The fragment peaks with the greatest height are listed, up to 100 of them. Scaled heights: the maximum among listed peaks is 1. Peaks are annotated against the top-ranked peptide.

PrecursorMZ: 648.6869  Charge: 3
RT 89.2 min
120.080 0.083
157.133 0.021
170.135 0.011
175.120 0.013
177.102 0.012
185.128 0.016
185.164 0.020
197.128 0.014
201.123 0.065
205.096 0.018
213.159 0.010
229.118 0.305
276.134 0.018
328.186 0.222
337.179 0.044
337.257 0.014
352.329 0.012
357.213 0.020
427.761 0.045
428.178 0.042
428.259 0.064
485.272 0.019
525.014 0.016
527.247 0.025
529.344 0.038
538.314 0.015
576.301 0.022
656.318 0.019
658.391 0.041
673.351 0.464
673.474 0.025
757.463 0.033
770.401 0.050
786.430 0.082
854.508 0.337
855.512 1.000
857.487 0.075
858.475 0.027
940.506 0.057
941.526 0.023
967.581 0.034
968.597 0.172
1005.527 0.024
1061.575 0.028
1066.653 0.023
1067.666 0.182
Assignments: 576.301 -> y5+ | 673.351 -> y6+ +P | 337.179 -> y6++ | 786.430 -> y7+ +I | 1061.575 -> y10+ +GFA | 185.128 -> b2+ +IA | 357.213 -> b4+ +AT | 485.272 -> b5+ +Q | 770.401 -> b8+ +VEG | 940.506 -> b10+ +IG | 656.318 -> y6-NH3+ | 157.133 -> a2+ | 276.134 -> int GFA | 428.178 -> int PSNE | 527.247 -> int PSNEV | 120.080 -> F immonium
Leading candidate: IAATQVEGIGFAIPSNEVK (very strong)
PTMs: none; Molecular formula: C87H142N22O28; Bonds covered: 9 of 18; Order taken from the database: I1-A2, A3-T4, V6-G8, F11-A12, S15-K19
Probably co-isolated: VEVLPVEIQIR, 2+, precursor 647.89. Ions: 175.120 -> y1+ | 229.118 -> b2+ | 328.186 -> b3+ | 529.344 -> y4+ | 658.391 -> y5+ | 854.508 -> y7+ | 1066.653 -> y9+

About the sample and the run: Species of origin: Staphylococcus aureus. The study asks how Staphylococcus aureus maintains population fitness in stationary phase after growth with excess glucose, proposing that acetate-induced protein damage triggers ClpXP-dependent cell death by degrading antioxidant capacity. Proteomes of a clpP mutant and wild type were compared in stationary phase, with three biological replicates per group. The protein sample was treated with trypsin for digestion. These spectra were measured on Orbitrap Fusion Lumos.